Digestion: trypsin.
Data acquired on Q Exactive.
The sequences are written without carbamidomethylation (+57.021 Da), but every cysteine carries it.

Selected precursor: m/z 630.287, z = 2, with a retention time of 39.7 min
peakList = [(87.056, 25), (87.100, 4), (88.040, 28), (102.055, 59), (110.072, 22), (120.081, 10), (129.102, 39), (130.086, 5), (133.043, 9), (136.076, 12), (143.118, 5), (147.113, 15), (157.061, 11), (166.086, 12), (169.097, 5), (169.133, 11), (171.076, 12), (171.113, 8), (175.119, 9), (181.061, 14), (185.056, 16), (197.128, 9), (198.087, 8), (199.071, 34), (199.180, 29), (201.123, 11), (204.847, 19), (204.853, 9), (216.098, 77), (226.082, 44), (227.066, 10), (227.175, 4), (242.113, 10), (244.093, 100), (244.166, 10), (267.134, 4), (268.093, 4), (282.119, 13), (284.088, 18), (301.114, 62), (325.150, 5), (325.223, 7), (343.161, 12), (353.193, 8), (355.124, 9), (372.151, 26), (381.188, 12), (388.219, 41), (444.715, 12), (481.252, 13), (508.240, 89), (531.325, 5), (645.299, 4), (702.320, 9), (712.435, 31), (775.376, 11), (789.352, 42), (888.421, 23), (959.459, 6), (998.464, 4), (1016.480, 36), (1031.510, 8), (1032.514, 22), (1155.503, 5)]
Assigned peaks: 244.093 b2 | 508.240 y5 | 216.098 a2 | 301.114 b3 | 102.055 Imm-E | 226.082 b2-H2O | 789.352 y8 | 1016.480 y11 | 372.151 b4 | 87.056 a1 | 888.421 y9 | 110.072 Imm-H | 284.088 b3-NH3 | 282.119 int. SGH | 444.715 y9^2 | 343.161 int. PGST | 166.086 y1 | 381.188 int. VSGH | 227.066 b2-NH3 | 242.113 int. PGS | 120.081 Imm-F | 355.124 b4-NH3 | 702.320 y7 | 171.113 int. AV | 959.459 y10 | 143.118 int. AV-CO | 267.134 y2 | 645.299 y6 | 998.464 y11-H2O
Peptide: NEGAVSGHPGSTF
ID confidence: 99%
Lower-ranked matches: n/a
PTMs: none
Chemical formula: C53H78N16O20
Calculated monoisotopic mass: 1258.5578 Da
Explained intensity: 61%
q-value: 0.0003
Observed mass: 1258.559 Da
Specificity: one end was not made by the enzyme
Order not shown by the fragments: N1-E2, P9-S11